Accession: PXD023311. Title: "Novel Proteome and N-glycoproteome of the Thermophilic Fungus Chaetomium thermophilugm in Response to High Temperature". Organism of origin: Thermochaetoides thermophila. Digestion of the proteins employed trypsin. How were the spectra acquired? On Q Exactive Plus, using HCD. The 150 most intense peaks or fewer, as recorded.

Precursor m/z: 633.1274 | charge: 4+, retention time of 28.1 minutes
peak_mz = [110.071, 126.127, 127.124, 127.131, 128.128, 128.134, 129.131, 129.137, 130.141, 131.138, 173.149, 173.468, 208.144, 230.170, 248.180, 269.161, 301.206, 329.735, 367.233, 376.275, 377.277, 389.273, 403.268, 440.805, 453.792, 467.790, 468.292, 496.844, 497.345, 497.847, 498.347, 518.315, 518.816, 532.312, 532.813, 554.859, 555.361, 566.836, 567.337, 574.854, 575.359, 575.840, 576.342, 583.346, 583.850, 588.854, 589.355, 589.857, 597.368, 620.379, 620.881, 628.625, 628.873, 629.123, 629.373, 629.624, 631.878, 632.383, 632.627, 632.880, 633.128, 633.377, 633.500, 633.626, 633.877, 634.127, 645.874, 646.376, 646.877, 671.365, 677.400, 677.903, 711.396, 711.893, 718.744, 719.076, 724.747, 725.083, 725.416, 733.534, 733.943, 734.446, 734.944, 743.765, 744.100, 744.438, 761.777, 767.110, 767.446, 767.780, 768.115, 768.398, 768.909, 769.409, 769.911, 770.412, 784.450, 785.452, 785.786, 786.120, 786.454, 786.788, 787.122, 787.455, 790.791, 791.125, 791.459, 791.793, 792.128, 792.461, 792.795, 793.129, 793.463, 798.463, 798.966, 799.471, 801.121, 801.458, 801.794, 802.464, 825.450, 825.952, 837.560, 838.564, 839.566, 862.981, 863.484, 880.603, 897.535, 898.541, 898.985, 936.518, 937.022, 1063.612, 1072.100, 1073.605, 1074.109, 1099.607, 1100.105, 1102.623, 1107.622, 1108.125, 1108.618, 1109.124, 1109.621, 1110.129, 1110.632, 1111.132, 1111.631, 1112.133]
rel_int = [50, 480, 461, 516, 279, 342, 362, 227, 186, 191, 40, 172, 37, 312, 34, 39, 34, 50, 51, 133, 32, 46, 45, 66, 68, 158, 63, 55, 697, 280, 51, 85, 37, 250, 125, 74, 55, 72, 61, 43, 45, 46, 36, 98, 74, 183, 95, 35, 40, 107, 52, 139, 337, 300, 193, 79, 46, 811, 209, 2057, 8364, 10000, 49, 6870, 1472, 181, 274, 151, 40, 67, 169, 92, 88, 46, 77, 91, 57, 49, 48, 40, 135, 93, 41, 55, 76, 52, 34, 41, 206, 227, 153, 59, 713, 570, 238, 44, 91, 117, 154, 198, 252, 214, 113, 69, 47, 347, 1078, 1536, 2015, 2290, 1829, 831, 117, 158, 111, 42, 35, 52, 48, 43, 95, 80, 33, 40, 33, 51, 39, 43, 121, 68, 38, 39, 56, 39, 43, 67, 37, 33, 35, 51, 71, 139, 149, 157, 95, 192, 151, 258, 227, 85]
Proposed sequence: (tmt)-AK(tmt)FEELNMDLFK(tmt)K(tmt)
Reliability: 99%
Close rivals: n/a
Calculated monoisotopic mass: 2528.4848 Da
Cleavages seen: 12 of 12
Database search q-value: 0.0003
Species: Chaetomium thermophilum
Neutral mass: 2528.480 Da
Order not fixed by the main ion series: none
Interpreted peaks:
376.275	y1+
733.534	y2+
880.603	y3+
440.805	y3++
497.345	y4++
554.859	y5++
620.379	y6++
677.400	y7++
733.943	y8++
798.463	y9++
862.981	y10++
936.518	y11++
743.765	y12+++
301.206	b1+
329.735	b2++
403.268	b3++
467.790	b4++
1063.612	b5+
532.312	b5++
588.854	b6++
645.874	b7++
711.396	b8++
768.909	b9++
825.450	b10++
898.985	b11++
718.744	b12+++
628.625	prec-H2O++++
628.873	prec-NH3++++
633.128	prec++++
230.170	tag ion
126.127	reporter
127.124	reporter
127.131	reporter
128.128	reporter
128.134	reporter
129.131	reporter
129.137	reporter
130.141	reporter
131.138	reporter
377.277	y1+ isotope
468.292	b4++ isotope
497.847	y4++ isotope
498.347	y4++ 2nd isotope
532.813	b5++ isotope
555.361	y5++ isotope
589.355	b6++ isotope
589.857	b6++ 2nd isotope
620.881	y6++ isotope
629.123	prec-NH3++++ isotope
629.373	prec-NH3++++ 2nd isotope
629.624	prec-NH3++++ 3rd isotope
633.377	prec++++ isotope
633.626	prec++++ 2nd isotope
633.877	prec++++ 3rd isotope
646.376	b7++ isotope
646.877	b7++ 2nd isotope
677.903	y7++ isotope
711.893	b8++ isotope
719.076	b12+++ isotope
734.446	y8++ isotope
734.944	y8++ 2nd isotope
744.100	y12+++ isotope
744.438	y12+++ 2nd isotope
769.409	b9++ isotope
769.911	b9++ 2nd isotope
770.412	b9++ 3rd isotope
798.966	y9++ isotope
799.471	y9++ 2nd isotope
825.952	b10++ isotope
863.484	y10++ isotope
937.022	y11++ isotope